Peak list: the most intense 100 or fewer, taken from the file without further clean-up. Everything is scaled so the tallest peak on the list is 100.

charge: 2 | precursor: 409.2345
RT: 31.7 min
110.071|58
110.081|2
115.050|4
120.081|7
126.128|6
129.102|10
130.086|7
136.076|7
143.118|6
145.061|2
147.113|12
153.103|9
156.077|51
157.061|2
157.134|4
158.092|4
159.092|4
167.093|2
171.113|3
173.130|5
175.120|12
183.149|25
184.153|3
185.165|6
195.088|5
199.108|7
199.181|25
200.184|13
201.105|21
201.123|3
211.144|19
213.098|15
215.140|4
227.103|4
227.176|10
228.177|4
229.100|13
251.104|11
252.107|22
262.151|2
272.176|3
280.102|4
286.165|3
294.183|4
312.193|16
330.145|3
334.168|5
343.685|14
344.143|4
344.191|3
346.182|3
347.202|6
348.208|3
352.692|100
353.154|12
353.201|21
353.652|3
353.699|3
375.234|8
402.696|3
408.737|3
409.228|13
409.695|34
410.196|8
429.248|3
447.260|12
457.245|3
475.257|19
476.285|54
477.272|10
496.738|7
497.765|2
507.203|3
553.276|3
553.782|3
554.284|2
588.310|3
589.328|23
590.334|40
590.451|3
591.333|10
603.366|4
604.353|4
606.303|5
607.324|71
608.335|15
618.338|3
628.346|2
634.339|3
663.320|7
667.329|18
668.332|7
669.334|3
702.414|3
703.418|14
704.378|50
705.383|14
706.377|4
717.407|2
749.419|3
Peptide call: LPMTLSR [99%]
Molecular formula: C35H64N10O10S; Monoisotopic mass: 816.4528 Da; Bond coverage: 6 of 6; Source protein: Pre-mRNA-splicing factor 18 (Prpf18, Q8BM39); Position in protein: 75-81; Protein's organism: Mus musculus; Measured neutral mass: 816.454 Da
Peaks accounted for:
352.692 y6++
607.324 y5
476.285 y4
704.378 y6
183.149 a2
211.144 b2
705.383 y6 M+1
343.685 y6-H2O++
175.120 y1
375.234 y3
158.092 y1-NH3
346.182 int(MTL)
184.153 a2 M+1
262.151 y2

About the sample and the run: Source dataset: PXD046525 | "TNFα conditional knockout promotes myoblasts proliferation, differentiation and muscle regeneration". The analysed material came from Mus musculus. Conditions of this sample: material: primary myoblasts; genotype: floxed control (Tnf flox); time: 2 days differentiation; extract: nuclear protein fraction. The proteins were cleaved with trypsin. Mass spectrometer: Orbitrap Exploris 480. Fragmentation method: HCD.